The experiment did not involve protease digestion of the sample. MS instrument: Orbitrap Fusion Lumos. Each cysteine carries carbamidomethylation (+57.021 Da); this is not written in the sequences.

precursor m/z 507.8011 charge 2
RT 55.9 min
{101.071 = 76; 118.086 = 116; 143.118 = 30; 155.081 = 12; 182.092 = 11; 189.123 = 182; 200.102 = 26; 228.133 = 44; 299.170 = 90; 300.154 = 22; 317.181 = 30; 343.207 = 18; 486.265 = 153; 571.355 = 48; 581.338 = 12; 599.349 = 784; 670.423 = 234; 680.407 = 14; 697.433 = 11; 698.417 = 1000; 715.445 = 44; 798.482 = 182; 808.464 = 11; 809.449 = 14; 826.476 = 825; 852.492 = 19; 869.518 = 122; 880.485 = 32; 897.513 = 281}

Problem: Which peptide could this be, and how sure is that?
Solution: RLSELVQAV
Conf.: near certain

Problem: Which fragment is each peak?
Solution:
  101.071 imm. Q
  118.086 y1
  189.123 y2
  200.102 int. QA
  228.133 int. VQ
  299.170 y3-H2O
  300.154 y3-NH3
  317.181 y3
  486.265 b4
  571.355 a5
  581.338 b5-H2O
  599.349 b5
  670.423 a6
  680.407 b6-H2O
  698.417 b6
  798.482 a7
  808.464 b7-H2O
  809.449 b7-NH3
  826.476 b7
  869.518 a8
  880.485 b8-NH3
  897.513 b8

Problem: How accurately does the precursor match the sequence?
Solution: Theoretical m/z = 507.8007, thus error = +0.7 ppm.

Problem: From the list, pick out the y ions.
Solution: y1, y2 and y3.

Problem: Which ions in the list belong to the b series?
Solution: b4, b5, b6, b7 and b8.

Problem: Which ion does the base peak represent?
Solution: m/z: 698.417 | Ion: b6 | Description: the first 6 residues (RLSELV), charge 1+